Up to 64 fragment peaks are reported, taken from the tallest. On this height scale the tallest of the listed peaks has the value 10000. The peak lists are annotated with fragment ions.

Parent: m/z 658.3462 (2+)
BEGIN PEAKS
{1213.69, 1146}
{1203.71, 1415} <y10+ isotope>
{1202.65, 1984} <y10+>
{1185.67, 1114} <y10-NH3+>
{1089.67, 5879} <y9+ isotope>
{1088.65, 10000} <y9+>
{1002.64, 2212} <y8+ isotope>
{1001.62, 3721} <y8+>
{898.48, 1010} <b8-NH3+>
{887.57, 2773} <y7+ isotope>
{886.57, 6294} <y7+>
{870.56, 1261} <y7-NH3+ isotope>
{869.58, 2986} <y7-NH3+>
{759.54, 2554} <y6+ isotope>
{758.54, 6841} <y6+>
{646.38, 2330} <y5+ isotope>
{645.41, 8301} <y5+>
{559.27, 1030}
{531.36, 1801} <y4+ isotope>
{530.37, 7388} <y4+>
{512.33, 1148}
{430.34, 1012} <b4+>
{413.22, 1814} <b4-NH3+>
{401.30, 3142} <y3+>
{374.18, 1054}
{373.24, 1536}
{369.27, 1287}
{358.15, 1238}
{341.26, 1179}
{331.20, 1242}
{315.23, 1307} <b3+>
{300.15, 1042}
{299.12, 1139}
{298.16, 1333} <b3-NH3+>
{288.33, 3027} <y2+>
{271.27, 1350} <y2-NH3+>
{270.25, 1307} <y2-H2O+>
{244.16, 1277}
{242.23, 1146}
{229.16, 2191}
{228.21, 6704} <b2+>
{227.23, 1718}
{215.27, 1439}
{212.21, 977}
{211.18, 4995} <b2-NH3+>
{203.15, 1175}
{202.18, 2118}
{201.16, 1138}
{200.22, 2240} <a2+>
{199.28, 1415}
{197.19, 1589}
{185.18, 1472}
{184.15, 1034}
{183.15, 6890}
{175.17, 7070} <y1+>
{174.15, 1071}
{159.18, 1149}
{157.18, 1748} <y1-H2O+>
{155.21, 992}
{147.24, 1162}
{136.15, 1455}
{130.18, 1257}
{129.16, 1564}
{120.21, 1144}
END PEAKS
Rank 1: LNSDQLDEILR
Probability: 0.99
Alternatives: none in contention
Intensity explained: 69%; Bond coverage: 10 of 10; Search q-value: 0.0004; Source protein: Sodium/potassium-transporting ATPase subunit alpha (LOC411083, A0A7M7IHQ2); Organism: Apis mellifera; Neutral mass: 1314.678 Da; Cleavage: one end was not made by the enzyme; Residues whose order the peaks leave open: none

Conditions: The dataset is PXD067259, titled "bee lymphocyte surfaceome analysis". The origin of the sample is Apis mellifera. Sample conditions: material: hemocytes; extract: cell-surface tryptic shaving peptides. Digestion protease: trypsin. Data were collected with HCD fragmentation on Orbitrap Exploris 240. Fragments were measured at unit resolution, so match them within 0.5 m/z.